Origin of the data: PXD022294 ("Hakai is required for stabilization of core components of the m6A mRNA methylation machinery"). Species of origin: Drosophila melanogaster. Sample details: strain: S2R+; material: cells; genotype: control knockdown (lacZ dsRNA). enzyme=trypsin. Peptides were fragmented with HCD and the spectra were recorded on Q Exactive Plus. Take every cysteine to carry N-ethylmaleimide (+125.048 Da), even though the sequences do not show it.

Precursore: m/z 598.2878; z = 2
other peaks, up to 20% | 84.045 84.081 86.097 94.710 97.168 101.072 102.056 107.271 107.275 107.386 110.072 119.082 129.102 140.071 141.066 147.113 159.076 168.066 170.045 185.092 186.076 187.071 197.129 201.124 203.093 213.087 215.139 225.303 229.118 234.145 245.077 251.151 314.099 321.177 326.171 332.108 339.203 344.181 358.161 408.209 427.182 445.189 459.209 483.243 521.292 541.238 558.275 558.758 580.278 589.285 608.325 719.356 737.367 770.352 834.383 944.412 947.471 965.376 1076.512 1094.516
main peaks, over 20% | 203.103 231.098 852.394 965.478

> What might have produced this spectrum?
TELDESISSSK (very high)

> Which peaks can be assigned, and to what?
ion	m/z
Imm-E-H2O	84.045
Imm-K-NH3	84.081
Imm-L/I	86.097
Imm-E	102.056
y1-H2O	129.102
y1	147.113
internal SI	201.124
a2	203.103
b2-H2O	213.087
internal LD	229.118
b2	231.098
y2	234.145
internal DE	245.077
internal DES-H2O	314.099
y3	321.177
b3-H2O	326.171
internal DES	332.108
b3	344.181
internal ELD	358.161
y4	408.209
b4	459.209
y9 2+	483.243
y5	521.292
prec-H2O 2+	589.285
y6	608.325
y7-H2O	719.356
y7	737.367
b7-H2O	770.352
y8-H2O	834.383
y8	852.394
b9-H2O	944.412
y9-H2O	947.471
y9	965.478
y10-H2O	1076.512
y10	1094.516

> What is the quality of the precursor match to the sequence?
The theoretical value, m/z 598.2881, yields a relative error of -0.4 ppm.